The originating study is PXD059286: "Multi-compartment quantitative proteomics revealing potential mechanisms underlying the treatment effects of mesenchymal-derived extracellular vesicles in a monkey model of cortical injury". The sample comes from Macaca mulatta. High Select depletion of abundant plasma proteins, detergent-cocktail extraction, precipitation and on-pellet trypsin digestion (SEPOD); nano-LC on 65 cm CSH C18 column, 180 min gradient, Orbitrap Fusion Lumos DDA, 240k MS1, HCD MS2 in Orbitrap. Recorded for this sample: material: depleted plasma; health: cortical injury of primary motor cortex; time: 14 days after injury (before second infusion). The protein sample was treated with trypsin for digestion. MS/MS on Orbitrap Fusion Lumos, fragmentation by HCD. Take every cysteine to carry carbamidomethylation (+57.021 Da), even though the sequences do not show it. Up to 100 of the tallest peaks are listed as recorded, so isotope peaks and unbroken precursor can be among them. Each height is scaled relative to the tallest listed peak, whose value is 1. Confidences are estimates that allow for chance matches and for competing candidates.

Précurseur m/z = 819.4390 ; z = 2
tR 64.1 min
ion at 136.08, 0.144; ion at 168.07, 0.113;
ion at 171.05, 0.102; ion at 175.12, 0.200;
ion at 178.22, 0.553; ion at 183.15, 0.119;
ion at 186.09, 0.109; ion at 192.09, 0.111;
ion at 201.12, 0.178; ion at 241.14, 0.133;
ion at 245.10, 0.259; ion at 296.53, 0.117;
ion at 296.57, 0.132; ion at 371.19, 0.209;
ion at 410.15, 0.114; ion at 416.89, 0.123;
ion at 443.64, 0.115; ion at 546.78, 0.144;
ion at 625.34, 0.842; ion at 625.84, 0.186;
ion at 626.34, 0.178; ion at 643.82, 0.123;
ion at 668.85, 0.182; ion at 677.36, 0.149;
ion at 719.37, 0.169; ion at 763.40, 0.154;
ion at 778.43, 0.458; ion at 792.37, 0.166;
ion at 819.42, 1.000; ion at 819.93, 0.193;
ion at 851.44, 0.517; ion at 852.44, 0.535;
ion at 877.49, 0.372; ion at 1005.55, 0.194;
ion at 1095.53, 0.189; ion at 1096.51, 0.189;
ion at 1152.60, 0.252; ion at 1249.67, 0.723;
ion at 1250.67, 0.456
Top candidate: ISTSPFQVTTCKLR
Assignment confidence: confident
PTMs: only the fixed ones
Elemental formula: C71H120N20O22S
Monoisotopic mass: 1636.8607 Da
Precursor mass error: +1.7 ppm
Intensity explained: 43%
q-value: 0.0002
Matched peaks:
175.12: y1
677.36: y5
778.43: y6
877.49: y7
1005.55: y8
1152.60: y9
1249.67: y10
625.34: y10++
668.85: y11++
719.37: y12++
201.12: b2
371.19: b4-H2O
1250.67: y10 13C